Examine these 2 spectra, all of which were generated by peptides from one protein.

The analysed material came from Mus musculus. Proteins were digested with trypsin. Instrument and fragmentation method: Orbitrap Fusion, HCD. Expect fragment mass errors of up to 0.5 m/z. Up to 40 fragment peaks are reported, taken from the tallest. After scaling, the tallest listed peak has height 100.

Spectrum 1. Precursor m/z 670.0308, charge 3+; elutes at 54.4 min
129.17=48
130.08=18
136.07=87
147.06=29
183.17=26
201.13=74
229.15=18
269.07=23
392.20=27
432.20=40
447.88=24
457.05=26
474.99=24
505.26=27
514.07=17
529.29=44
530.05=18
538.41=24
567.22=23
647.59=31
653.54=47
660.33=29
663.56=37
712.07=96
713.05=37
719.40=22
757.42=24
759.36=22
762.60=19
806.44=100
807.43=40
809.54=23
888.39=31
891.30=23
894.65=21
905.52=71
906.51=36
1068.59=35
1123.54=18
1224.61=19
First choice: EVDKIKNIYVSDVLNMK
How sure: very high
Peaks accounted for:
129.17=48 [y1-H2O]
130.08=18 [?]
136.07=87 [imm. Y]
147.06=29 [y1]
183.17=26 [?]
201.13=74 [a2]
229.15=18 [b2]
269.07=23 [?]
392.20=27 [y3]
432.20=40 [?]
447.88=24 [?]
457.05=26 [?]
474.99=24 [?]
505.26=27 [y4]
514.07=17 [?]
529.29=44 [?]
530.05=18 [?]
538.41=24 [?]
567.22=23 [b5-H2O]
647.59=31 [?]
653.54=47 [?]
660.33=29 [?]
663.56=37 [?]
712.07=96 [?]
713.05=37 [?]
719.40=22 [y6]
757.42=24 [?]
759.36=22 [?]
762.60=19 [?]
806.44=100 [y7]
807.43=40 [y7+i]
809.54=23 [?]
888.39=31 [?]
891.30=23 [?]
894.65=21 [?]
905.52=71 [y8]
906.51=36 [y8+i]
1068.59=35 [y9]
1123.54=18 [?]
1224.61=19 [?]

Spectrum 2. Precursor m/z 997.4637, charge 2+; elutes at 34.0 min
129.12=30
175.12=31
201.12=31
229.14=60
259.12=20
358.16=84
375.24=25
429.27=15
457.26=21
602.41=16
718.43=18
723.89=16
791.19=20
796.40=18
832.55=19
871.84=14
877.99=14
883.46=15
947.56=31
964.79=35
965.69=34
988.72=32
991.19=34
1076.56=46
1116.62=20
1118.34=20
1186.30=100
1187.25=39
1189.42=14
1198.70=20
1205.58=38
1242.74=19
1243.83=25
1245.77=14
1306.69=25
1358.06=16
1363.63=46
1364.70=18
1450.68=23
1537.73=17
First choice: VEELSSGTDEDTENLTVR
How sure: very high
Peaks accounted for:
129.12=30 [?]
175.12=31 [y1]
201.12=31 [a2]
229.14=60 [b2]
259.12=20 [?]
358.16=84 [b3]
375.24=25 [y3]
429.27=15 [?]
457.26=21 [?]
602.41=16 [y5]
718.43=18 [?]
723.89=16 [?]
791.19=20 [?]
796.40=18 [?]
832.55=19 [y7]
871.84=14 [?]
877.99=14 [?]
883.46=15 [y16^2]
947.56=31 [y8]
964.79=35 [?]
965.69=34 [?]
988.72=32 [prec-H2O^2]
991.19=34 [?]
1076.56=46 [y9]
1116.62=20 [?]
1118.34=20 [?]
1186.30=100 [?]
1187.25=39 [?]
1189.42=14 [?]
1198.70=20 [?]
1205.58=38 [?]
1242.74=19 [?]
1243.83=25 [?]
1245.77=14 [?]
1306.69=25 [?]
1358.06=16 [?]
1363.63=46 [?]
1364.70=18 [?]
1450.68=23 [?]
1537.73=17 [?]

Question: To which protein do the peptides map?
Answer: LINE-1 type transposase domain-containing protein 1 (L1td1, Q587J6).

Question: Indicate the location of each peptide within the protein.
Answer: VEELSSGTDEDTENLTVR (105-122), EVDKIKNIYVSDVLNMK (549-565).

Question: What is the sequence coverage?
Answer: 4% (35 of 782 residues).